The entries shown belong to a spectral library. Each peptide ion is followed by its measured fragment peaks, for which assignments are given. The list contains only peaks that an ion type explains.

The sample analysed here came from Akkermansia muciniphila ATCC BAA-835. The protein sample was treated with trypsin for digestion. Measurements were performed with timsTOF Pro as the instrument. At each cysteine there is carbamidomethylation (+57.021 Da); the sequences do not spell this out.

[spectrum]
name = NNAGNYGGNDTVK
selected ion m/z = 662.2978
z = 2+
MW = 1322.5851
m/z, Rel. Int. [%], annotation
229.094, 15, b2
283.099, 3, b3-NH3
300.130, 28, b3
340.126, 16, b4-NH3
357.154, 3, b4
406.170, 4, internal AGNY
454.165, 5, b5-NH3
471.193, 10, b5
548.252, 4, y11++
576.294, 9, y5
605.277, 3, y12++
617.229, 20, b6-NH3
633.319, 25, y6
634.259, 17, b6
653.287, 40, prec-H2O++
690.339, 100, y7
731.269, 5, b8-NH3
853.403, 45, y8
967.447, 23, y9
1024.467, 61, y10
1077.483, 7, y11-H2O
1095.505, 35, y11
1323.586, 100, prec
How sure: 99%

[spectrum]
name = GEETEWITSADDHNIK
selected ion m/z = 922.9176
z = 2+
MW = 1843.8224
m/z, Rel. Int. [%], annotation
316.112, 1, b3
417.163, 1, b4
511.297, 2, y4
528.192, 2, b5-H2O
546.202, 3, b5
626.320, 2, y5
704.287, 2, a6
714.266, 2, b6-H2O
732.280, 5, b6
741.349, 2, y6
765.363, 1, y13++
812.387, 2, y7
817.367, 1, a7
827.354, 1, b7-H2O
845.366, 4, b7
899.420, 4, y8
946.412, 1, b8
1000.467, 8, y9
1113.553, 2, y10
1114.556, 2, y10 isotope
1299.633, 2, y11
1428.662, 2, y12
1529.718, 3, y13
1658.760, 2, y14
1844.826, 100, prec
How sure: 99%